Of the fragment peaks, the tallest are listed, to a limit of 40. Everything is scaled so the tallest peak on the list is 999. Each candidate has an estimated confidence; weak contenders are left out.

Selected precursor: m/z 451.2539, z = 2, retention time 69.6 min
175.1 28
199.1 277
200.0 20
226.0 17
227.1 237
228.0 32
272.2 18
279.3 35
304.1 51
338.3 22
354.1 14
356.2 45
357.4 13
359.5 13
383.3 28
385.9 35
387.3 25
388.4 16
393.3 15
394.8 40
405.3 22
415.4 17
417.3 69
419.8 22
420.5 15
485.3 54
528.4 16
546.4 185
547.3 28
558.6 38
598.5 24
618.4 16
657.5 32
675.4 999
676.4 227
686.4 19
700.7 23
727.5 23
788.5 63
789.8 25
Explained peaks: 175.1 y1 +R | 304.1 y2 +E | 417.3 y3 +L | 546.4 y4 +E | 675.4 y5 +E | 788.5 y6 +L | 394.8 y6(2+) | 227.1 b2 +LL | 356.2 b3 +E | 485.3 b4 +E | 598.5 b5 +L | 727.5 b6 +E | 528.4 y4-18 | 657.5 y5-18 | 338.3 b3-18 | 199.1 a2 | 547.3 y4 iso1 | 676.4 y5 iso1
Peptide: LLEELER (leaning, 70%); LIEELER (doubtful, 25%)
The sequence fits with Ile and with Leu.
Neutral mass: 900.493 Da

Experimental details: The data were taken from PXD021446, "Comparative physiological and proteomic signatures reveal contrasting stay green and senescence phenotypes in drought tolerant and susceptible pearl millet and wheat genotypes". The study covers Triticum aestivum and [Pennisetum] glaucum subsp. monodii. The digestion used trypsin. Recorded with CID fragmentation (instrument: LTQ Orbitrap Elite). Fragment masses are of low resolution, good to about 0.5 m/z.